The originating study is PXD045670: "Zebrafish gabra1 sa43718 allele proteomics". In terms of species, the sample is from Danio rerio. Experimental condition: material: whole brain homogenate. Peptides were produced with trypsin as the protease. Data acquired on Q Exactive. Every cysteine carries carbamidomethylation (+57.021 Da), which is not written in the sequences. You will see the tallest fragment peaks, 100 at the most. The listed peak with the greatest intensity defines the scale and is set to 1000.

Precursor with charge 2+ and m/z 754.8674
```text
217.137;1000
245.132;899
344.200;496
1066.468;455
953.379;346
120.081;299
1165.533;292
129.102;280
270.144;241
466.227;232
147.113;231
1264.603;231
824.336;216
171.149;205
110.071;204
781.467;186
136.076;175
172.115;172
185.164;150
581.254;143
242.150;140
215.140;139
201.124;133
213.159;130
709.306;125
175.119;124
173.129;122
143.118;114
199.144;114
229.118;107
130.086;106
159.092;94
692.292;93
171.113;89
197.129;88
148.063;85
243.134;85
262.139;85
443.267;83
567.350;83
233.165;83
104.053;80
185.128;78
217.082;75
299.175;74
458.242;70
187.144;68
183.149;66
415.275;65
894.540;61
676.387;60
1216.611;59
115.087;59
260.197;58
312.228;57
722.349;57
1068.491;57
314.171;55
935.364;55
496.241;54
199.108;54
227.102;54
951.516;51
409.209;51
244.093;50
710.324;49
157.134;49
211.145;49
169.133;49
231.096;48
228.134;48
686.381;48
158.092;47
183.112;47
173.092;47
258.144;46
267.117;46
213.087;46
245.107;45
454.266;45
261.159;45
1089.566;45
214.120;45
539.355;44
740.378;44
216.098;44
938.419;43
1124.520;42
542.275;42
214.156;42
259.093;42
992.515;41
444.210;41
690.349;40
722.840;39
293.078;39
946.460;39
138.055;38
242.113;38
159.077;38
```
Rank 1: MIVVIEDQDGFDK
Est. probability: 0.99
Alternatives: none in contention
Cleavages seen: 11 of 12; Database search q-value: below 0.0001; Organism: Danio rerio; Residues the ladder does not order: M1-I2
What each peak is:
- y1, 147.11
- y2, 262.14
- y3, 409.21
- y4, 466.23
- y5, 581.25
- y6, 709.31
- y7, 824.34
- y8, 953.38
- y9, 1066.47
- y10, 1165.53
- y11, 1264.60
- b2, 245.13
- b3, 344.20
- b4, 443.27
- y1-H2O, 129.10
- y1-NH3, 130.09
- y6-NH3, 692.29
- y8-H2O, 935.36
- a2, 217.14
- a4, 415.28
- int(VV-CO), 171.15
- int(IV-CO), 185.16
- int(VV), 199.14
- int(IV), 213.16
- int(IE-CO), 215.14
- int(DQ-CO), 216.10
- int(IE), 243.13
- int(DQ), 244.09
- int(IVV), 312.23
- Imm-M, 104.05
- Imm-F, 120.08